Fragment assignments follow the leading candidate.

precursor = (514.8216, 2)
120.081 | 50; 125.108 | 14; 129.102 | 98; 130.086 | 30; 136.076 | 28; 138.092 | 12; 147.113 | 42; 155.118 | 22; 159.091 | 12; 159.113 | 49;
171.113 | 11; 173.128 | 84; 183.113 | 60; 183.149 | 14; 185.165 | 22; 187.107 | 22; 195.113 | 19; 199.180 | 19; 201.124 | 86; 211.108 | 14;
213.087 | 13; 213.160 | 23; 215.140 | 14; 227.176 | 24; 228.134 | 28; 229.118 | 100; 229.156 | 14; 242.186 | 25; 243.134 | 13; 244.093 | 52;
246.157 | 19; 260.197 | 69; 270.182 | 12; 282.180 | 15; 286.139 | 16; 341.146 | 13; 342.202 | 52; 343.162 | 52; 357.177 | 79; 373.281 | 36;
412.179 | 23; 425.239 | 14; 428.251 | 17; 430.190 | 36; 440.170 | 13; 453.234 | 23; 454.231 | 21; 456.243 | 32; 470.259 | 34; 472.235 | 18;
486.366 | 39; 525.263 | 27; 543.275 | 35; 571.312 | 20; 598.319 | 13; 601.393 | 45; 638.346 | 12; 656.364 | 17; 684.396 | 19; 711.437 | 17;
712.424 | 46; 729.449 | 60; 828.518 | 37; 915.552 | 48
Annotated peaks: {"y1 +K": 147.113, "y2 +L": 260.197, "y3 +I": 373.281, "y4 +L": 486.366, "y5 +D": 601.393, "y6 +Q": 729.449, "y7 +V": 828.518, "y8 +S": 915.552, "b2 +LS": 201.124, "b4 +VQ": 428.251, "b5 +D": 543.275, "b6 +L": 656.364, "y1-H2O": 129.102, "y1-NH3": 130.086, "y2-H2O": 242.186, "y6-H2O": 711.437, "y6-NH3": 712.424, "b2-H2O": 183.113, "b3-H2O": 282.180, "b5-H2O": 525.263, "b6-H2O": 638.346, "a2": 173.128, "int SV-CO": 159.113, "int SV": 187.107, "int LI-CO": 199.180, "int LI": 227.176, "int VQ": 228.134, "int DL": 229.118, "int QD": 244.093, "int DLI": 342.202, "int VQD": 343.162, "int QDL": 357.177, "int SVQD": 430.190, "int VQDL": 456.243, "int QDLI": 470.259}
Hits:
- LSVQDLILK: very high, 99%
PTMs: none; Elemental formula: C47H85N11O14; Monoisotopic mass: 1027.6277 Da; Matched intensity: 75%; Order not shown by the fragments: none

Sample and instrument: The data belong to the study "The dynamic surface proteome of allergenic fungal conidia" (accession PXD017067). Sample details: organism: Alternaria alternata; material: resting conidia. Enzyme: trypsin. The data come from Q Exactive.